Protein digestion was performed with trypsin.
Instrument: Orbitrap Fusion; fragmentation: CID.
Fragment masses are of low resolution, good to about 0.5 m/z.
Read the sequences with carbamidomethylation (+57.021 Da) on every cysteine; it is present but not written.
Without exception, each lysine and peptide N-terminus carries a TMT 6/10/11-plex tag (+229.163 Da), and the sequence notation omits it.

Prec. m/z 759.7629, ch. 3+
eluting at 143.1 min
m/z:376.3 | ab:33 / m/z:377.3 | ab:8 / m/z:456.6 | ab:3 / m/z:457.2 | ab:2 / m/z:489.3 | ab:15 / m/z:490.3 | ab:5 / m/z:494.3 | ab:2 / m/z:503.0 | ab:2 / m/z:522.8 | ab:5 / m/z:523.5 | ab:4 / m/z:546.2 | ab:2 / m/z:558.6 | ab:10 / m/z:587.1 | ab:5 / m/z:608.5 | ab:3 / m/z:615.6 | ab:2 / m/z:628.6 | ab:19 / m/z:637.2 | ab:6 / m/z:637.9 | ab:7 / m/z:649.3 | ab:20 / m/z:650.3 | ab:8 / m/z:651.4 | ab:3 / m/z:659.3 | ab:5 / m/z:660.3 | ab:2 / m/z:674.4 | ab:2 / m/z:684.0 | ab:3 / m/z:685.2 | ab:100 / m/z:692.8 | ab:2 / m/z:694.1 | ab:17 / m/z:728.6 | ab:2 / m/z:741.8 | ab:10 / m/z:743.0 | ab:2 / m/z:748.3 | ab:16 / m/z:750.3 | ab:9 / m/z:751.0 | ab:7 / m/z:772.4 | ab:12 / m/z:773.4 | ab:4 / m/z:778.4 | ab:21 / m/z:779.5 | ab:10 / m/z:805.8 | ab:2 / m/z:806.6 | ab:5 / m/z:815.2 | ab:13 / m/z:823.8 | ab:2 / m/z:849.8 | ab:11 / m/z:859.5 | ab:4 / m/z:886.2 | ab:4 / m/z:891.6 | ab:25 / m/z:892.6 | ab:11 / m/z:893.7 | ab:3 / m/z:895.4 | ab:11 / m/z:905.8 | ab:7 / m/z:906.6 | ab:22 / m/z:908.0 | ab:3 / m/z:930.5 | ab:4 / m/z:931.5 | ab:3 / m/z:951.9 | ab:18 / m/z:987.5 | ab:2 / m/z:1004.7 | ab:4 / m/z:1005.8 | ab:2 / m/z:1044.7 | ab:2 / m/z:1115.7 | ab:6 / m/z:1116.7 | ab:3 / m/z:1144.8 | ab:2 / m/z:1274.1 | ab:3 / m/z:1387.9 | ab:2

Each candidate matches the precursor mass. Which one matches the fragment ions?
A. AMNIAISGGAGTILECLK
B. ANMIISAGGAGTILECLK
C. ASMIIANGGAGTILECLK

Result: B, ANMIISAGGAGTILECLK. Matches among the b and y ions: 15 for A, 17 for B and 14 for C.

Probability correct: 99%
Peaks accounted for: 376.3 y1, 377.3 y1 iso1, 489.3 y2, 490.3 y2 iso1, 522.8 b9²⁺, 546.2 b3, 558.6 b10²⁺, 628.6 b12-H2O²⁺, 649.3 y3, 650.3 y3 iso1, 659.3 b4, 660.3 b4 iso1, 674.4 y11²⁺, 685.2 b13-H2O²⁺, 694.1 b13²⁺, 750.3 b14²⁺, 772.4 b5, 773.4 b5 iso1, 778.4 y4, 779.5 y4 iso1, 815.2 b15²⁺, 859.5 b6, 891.6 y5, 892.6 y5 iso1, 895.4 b16²⁺, 930.5 b7, 951.9 b17²⁺, 1004.7 y6, 1005.8 y6 iso1, 1044.7 b9, 1115.7 b10, 1116.7 b10 iso1